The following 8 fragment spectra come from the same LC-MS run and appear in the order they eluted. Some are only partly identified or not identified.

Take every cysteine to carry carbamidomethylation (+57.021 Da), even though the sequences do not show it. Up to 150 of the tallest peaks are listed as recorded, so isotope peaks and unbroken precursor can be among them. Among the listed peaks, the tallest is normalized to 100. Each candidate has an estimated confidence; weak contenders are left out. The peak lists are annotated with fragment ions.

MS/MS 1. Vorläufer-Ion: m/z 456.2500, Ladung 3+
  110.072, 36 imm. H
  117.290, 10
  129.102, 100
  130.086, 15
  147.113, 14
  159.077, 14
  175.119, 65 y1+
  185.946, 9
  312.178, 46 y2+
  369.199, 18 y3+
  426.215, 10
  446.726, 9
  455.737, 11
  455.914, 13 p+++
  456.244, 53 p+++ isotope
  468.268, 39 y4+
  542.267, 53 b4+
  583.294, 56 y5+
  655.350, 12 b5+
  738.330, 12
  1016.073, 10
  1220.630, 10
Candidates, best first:
  RQQELKDVGHR isolated at M+1: very high
Modified residues: none
Elemental formula: C56H96N22O18
Share of listed intensity explained: 64%
Source protein: Catenin alpha-1 (CTNNA1, P35221)
Species: Homo sapiens
Precursor neutral mass: 1365.728 Da (M+1 peak)

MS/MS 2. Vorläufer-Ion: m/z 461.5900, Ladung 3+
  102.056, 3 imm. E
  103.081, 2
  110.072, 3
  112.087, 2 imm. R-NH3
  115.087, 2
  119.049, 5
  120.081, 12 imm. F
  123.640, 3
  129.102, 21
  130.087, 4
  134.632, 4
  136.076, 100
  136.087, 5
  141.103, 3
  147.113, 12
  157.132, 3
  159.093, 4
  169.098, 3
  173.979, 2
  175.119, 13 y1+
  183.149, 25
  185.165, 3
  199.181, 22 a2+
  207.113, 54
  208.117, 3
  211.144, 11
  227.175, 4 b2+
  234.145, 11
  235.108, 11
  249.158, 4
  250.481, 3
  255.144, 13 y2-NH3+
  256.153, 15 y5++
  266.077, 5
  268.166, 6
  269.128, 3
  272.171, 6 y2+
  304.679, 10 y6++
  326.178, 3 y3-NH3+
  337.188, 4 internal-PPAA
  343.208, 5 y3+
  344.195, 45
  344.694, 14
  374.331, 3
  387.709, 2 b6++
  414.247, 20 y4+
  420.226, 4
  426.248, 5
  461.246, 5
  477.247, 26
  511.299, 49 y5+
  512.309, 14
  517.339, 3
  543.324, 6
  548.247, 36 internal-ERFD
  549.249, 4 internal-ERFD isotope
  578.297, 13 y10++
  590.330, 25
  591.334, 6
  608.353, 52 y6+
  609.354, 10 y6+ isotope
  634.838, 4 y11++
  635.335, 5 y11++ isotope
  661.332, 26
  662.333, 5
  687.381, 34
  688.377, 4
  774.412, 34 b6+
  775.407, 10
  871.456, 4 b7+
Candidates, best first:
  LLERFDPPAAPR isolated at M+1: very high
Modified residues: none
Elemental formula: C63H100N18O17
Share of listed intensity explained: 39%
Source protein: Taperin (TPRN, Q4KMQ1)
Species: Homo sapiens
Precursor neutral mass: 1381.748 Da (M+1 peak)

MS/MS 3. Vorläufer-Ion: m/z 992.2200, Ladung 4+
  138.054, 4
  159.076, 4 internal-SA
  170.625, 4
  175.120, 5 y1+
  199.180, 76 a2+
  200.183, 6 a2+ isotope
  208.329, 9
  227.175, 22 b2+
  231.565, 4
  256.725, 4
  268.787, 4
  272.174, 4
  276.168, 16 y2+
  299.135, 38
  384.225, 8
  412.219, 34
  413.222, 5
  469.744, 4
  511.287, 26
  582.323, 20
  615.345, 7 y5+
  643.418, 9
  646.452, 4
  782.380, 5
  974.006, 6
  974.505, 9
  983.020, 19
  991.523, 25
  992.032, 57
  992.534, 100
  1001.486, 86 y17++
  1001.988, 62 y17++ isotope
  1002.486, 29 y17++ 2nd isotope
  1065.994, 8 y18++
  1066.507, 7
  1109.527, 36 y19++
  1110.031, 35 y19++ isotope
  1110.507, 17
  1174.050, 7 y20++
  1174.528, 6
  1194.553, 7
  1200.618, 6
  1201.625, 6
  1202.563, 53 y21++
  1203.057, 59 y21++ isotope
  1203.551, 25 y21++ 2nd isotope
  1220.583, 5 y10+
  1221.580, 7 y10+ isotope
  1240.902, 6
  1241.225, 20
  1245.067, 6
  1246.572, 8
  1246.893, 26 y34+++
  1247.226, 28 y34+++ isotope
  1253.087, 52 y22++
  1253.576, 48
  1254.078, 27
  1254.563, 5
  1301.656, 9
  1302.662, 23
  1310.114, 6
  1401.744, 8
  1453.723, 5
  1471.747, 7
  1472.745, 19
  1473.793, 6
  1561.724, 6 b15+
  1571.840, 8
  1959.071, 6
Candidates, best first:
  IISAN(+0.98)GCKVDNSSLTGESEPQTRSPDFTNENPLETR isolated at M+1: low
  IISANGCKVDNSSLTGESEPQTRSPDFTNENPLETR isolated at M+2: very low
  IISANGCKVDN(+0.98)SSLTGESEPQTRSPDFTNENPLETR isolated at M+1: very low
Source protein: Sodium/potassium-transporting ATPase subunit alpha-1 (ATP1A1, P05023)
Species: Homo sapiens
Precursor neutral mass: 3964.851 Da (M+1 peak)

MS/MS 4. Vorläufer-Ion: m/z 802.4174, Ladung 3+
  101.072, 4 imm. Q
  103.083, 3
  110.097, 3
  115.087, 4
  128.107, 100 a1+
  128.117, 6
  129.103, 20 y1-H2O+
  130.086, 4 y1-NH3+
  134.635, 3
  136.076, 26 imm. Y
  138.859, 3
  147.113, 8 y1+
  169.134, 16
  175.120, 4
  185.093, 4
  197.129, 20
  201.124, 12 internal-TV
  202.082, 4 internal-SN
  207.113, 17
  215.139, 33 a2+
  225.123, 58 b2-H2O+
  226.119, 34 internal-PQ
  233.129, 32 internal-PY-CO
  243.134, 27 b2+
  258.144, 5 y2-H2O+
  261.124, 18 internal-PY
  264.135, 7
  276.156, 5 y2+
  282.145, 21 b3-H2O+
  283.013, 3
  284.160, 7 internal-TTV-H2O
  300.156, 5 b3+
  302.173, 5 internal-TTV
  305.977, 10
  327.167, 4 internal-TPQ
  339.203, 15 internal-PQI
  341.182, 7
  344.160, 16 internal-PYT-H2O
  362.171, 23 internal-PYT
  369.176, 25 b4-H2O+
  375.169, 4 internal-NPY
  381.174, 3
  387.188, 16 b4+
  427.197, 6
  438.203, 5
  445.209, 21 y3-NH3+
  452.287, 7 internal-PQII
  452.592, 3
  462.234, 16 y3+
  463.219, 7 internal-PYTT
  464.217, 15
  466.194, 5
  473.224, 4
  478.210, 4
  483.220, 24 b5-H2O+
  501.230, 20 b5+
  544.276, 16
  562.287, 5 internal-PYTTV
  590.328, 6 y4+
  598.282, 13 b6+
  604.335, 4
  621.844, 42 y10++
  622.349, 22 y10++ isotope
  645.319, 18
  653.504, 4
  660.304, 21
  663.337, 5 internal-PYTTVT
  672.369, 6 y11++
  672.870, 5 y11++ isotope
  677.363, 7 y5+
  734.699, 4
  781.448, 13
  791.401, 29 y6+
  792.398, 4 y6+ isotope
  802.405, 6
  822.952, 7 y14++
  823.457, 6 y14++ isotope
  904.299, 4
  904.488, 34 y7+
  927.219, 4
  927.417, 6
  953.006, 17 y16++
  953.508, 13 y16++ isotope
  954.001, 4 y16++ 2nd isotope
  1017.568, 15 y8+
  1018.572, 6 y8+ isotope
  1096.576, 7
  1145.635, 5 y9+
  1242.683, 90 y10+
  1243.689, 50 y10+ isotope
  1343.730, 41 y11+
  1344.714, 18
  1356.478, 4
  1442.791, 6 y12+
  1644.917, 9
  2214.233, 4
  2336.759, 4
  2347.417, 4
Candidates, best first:
  (+42.01)-LSGSNPYTTVTPQIINSKWEK: high
Modified residues: acetylation on the N-terminus
Elemental formula: C108H169N27O35
Precursor mass error: +1.2 ppm
Share of listed intensity explained: 78%
Source protein: Alpha-actinin-4 (ACTN4, O43707)
Species: Homo sapiens
Precursor neutral mass: 2404.230 Da

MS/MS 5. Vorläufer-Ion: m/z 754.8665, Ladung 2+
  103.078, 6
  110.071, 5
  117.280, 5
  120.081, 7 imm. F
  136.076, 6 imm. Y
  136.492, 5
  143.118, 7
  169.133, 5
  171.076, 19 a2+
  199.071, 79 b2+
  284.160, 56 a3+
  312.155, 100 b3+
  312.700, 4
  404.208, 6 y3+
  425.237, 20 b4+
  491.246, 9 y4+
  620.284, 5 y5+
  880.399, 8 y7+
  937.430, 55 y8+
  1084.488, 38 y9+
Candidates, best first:
  (+26.02)-DGLLFGPYESQEK: high
Modified residues: an acetaldehyde adduct on the N-terminus
Precursor mass error: -0.7 ppm
Share of listed intensity explained: 92%
Source protein: Dimethylglycine dehydrogenase, mitochondrial (DMGDH, Q9UI17)
Species: Homo sapiens
Precursor neutral mass: 1507.718 Da

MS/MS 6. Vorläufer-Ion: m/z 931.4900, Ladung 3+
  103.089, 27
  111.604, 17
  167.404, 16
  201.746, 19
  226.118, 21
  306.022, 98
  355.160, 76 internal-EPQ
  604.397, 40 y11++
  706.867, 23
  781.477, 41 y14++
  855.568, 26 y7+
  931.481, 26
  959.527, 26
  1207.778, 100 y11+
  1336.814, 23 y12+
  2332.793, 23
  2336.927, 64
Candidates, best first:
  LAGTGLCSDPEEPQEPAAIIVNLLRK isolated at M+1: low
  LAGTGLCSDPEEPQ(+0.98)EPAAIIVNLLRK: very low
Precursor neutral mass: 2791.448 Da (M+1 peak)

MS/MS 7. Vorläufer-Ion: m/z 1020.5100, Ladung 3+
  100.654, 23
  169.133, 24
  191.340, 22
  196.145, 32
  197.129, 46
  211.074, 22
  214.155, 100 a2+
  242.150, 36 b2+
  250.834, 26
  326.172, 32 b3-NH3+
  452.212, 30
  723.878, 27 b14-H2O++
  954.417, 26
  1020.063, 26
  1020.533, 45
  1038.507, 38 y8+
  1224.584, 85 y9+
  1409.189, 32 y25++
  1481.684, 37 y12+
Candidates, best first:
  QLTSGVAMAQVLHQIDAAWFNESWLSR isolated at M+1: low
Precursor neutral mass: 3058.508 Da (M+1 peak)

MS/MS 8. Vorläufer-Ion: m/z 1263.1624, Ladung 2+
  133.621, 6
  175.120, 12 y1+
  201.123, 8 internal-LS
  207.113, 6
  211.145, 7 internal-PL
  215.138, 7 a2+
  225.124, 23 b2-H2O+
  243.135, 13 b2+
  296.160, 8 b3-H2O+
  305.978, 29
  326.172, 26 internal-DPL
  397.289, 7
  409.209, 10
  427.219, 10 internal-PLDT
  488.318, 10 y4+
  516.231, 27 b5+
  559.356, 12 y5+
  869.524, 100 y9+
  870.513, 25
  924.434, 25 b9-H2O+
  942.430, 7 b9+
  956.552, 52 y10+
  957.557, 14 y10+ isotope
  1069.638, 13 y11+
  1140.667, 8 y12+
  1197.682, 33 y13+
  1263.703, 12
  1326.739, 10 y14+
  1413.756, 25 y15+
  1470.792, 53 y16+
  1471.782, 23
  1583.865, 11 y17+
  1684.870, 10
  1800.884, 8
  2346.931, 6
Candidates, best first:
  (+42.01)-VTASDPLDTLGSEGALSPGGVASLLR: high
Modified residues: acetylation on the N-terminus
Elemental formula: C108H181N29O40
Precursor mass error: +3.2 ppm
Share of listed intensity explained: 78%
Precursor neutral mass: 2524.310 Da

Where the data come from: organism=Homo sapiens. Experimental condition: run type: fraction series; material: kidney cortex biopsy, pooled; fraction: gel slice 08. Proteins were proteolysed with trypsin. Recorded on Q Exactive HF.